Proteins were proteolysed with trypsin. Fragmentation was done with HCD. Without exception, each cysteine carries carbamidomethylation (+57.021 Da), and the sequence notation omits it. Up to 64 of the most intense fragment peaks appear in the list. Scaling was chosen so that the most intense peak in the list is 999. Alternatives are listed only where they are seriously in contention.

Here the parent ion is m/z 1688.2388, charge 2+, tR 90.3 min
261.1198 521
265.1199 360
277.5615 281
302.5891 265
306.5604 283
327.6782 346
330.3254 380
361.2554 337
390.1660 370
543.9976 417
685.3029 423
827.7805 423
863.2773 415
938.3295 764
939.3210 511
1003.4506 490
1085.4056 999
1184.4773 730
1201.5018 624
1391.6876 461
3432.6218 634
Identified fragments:
261.1198: y2
390.1660: y3
1201.5018: b10
938.3295: b8-NH3
1085.4056: b9-NH3
1184.4773: b10-NH3
Proposed sequence: QSSCYSNQFVPVDCAAAFGNEYITYIENQ
Est. probability: 60%
Lower-ranked matches: none close
Precursor neutral mass: 3374.463 Da